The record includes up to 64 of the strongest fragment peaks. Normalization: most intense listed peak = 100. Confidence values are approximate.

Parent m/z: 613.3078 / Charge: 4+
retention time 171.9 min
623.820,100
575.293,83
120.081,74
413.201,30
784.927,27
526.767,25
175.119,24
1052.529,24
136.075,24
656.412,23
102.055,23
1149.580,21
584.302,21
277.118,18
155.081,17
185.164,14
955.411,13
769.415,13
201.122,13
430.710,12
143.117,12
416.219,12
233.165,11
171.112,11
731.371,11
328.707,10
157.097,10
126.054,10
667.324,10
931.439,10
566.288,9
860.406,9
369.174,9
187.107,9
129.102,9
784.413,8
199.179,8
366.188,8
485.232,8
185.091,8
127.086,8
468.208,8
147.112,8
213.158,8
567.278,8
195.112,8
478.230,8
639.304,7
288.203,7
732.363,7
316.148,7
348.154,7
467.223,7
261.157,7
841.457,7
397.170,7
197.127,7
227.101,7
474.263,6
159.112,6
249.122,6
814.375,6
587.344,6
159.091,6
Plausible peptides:
1. QADVAVFEAVSSPPPADLC[+57.0215]HALR (prob. 0.99)
PTMs: carbamidomethylation on C19 | Molecular formula: C107H168N30O34S | Theoretical neutral mass: 2449.2060 Da | Precursor mass error: -1.6 ppm | Matched intensity: 64% | Protein's organism: Homo sapiens
Assignments: y1 at 175.119; y2 at 288.203; y6 at 769.415; y9 at 1052.529; y9 2+ at 526.767; y10 at 1149.580; y10 2+ at 575.293; y11 2+ at 623.820; y11 3+ at 416.219; b5 at 485.232; b6 at 584.302; b7 at 731.371; b8 at 860.406; y5-NH3 at 639.304; b4-NH3 at 397.170; b5-H2O at 467.223; b5-NH3 at 468.208; b6-H2O at 566.288; b6-NH3 at 567.278; VA-CO internal at 143.117; SP-CO internal at 157.097; VS-CO internal at 159.112; VA internal at 171.112; SP internal at 185.091; VS internal at 187.107; PP internal at 195.112; FE-CO internal at 249.122; FE internal at 277.118; FEA internal at 348.154; SSPP internal at 369.174; PPPAD internal at 478.230; imm E at 102.055; imm F at 120.081

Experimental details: The analysed material came from Homo sapiens. Conditions of this sample: material: colorectal tissue, microdissected cells (FFPE); clinical group: cancer. Fragmentation was carried out by HCD.